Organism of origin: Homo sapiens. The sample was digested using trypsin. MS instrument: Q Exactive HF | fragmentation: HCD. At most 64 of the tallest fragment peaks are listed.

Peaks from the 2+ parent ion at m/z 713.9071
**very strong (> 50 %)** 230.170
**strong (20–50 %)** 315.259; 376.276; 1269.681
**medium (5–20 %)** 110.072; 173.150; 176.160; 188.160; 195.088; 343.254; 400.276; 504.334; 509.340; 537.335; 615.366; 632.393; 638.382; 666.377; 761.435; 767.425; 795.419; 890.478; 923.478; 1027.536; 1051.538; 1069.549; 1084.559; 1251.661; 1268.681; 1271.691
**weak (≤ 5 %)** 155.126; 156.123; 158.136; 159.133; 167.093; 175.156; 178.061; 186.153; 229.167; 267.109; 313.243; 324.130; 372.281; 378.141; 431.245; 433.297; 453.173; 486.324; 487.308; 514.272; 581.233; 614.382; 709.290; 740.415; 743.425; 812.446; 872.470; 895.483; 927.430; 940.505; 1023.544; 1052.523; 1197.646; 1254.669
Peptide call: [TMT6plex]-LGHEEQQK[TMT6plex]
Confidence: firm, 99%
Lower-ranked matches: none in contention
Modified residues: a TMT 6/10/11-plex tag on the N-terminus and a TMT 6/10/11-plex tag on K8 | Bond coverage: 7 of 7 | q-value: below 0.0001 | Source protein: Reticulocalbin-2 (RCN2, Q14257) | Position in protein: 57-64 | Protein's organism: Homo sapiens | Residues the ladder does not order: none
Peaks accounted for:
376.276	y1+
504.334	y2+
632.393	y3+
761.435	y4+
890.478	y5+
1027.536	y6+
514.272	y6++
1084.559	y7+
343.254	b1+
400.276	b2+
537.335	b3+
666.377	b4+
795.419	b5+
923.478	b6+
1051.538	b7+
486.324	y2-H2O+
487.308	y2-NH3+
614.382	y3-H2O+
615.366	y3-NH3+
743.425	y4-H2O+
872.470	y5-H2O+
315.259	a1+
372.281	a2+
509.340	a3+
638.382	a4+
767.425	a5+
895.483	a6+
1023.544	a7+
167.093	internal GH-CO
195.088	internal GH
267.109	internal HE
324.130	internal GHE
453.173	internal GHEE
110.072	H immonium
230.170	cleaved tag